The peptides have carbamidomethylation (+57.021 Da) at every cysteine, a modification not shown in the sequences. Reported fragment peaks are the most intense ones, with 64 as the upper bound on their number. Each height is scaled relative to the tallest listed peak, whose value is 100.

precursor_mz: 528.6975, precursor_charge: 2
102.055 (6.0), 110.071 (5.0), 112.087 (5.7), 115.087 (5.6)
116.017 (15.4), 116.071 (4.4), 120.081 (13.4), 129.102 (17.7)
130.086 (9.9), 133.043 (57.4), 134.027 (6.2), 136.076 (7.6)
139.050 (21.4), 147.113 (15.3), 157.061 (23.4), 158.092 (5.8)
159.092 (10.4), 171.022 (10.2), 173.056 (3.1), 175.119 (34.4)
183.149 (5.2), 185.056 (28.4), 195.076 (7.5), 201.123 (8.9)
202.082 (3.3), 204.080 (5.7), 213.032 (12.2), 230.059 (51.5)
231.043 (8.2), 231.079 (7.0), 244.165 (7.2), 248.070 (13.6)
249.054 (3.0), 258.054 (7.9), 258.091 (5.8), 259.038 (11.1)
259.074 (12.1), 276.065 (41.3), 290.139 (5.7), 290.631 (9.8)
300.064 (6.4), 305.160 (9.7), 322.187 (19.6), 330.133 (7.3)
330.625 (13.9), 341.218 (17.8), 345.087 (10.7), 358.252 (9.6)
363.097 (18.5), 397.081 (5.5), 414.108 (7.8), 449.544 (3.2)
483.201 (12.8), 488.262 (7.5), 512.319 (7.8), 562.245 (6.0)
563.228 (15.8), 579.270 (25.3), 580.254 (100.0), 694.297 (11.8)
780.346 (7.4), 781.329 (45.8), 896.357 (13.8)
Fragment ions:
175.119 → y1
322.187 → y2
579.270 → y4
290.139 → y4²⁺
694.297 → y5
781.329 → y6
896.357 → y7
276.065 → b2
363.097 → b3
158.092 → y1-NH3
305.160 → y2-NH3
562.245 → y4-NH3
258.054 → b2-H2O
345.087 → b3-H2O
133.043 → a1
248.070 → a2
112.087 → imm. R-NH3
120.081 → imm. F
Interpretation: CDSN[Deamidated]PCFR [65%]; alternatively none of these [35%]
Observed mass: 1055.380 Da

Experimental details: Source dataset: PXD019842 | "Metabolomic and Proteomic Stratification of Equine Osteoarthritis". The sample originates from Equus caballus. Sample conditions: material: synovial fluid; extract: ProteoMiner depleted. The sample was digested using trypsin. Instrument: Q Exactive.